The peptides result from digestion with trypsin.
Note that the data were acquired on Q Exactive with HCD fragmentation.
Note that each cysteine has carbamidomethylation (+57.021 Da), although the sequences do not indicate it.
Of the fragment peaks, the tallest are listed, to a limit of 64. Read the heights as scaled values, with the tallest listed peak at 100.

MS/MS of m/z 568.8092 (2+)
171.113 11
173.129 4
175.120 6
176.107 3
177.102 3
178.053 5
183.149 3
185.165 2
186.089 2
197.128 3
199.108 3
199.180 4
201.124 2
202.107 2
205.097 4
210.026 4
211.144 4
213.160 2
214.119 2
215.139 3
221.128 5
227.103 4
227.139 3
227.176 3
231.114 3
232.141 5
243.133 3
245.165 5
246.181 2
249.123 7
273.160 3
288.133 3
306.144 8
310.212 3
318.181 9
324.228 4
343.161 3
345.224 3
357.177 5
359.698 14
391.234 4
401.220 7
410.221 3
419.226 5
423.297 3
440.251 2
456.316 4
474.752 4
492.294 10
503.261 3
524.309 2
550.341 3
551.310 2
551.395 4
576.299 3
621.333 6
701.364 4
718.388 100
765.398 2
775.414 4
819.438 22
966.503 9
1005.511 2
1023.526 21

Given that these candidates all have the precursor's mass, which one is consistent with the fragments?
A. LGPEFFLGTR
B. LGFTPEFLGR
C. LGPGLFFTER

B; LGFTPEFLGR. Matched b and y ions stand at 4 for A, 14 for B and 4 for C.

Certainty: very strong
Peak assignments:
y1	175.12
y2	232.14
y3	345.22
y4	492.29
y5	621.33
y6	718.39
y6(2+)	359.70
y7	819.44
y7(2+)	410.22
y8	966.50
y9	1023.53
b2	171.11
b3	318.18
b4	419.23
y6-NH3	701.36
y8-H2O(2+)	474.75
y9-H2O	1005.51
y9-H2O(2+)	503.26
b4-H2O	401.22
a4	391.23
int. GF-CO	177.10
int. TP	199.11
int. GF	205.10
int. FT-CO	221.13
int. PE	227.10
int. FT-H2O	231.11
int. FT	249.12
int. GFT-H2O	288.13
int. GFT	306.14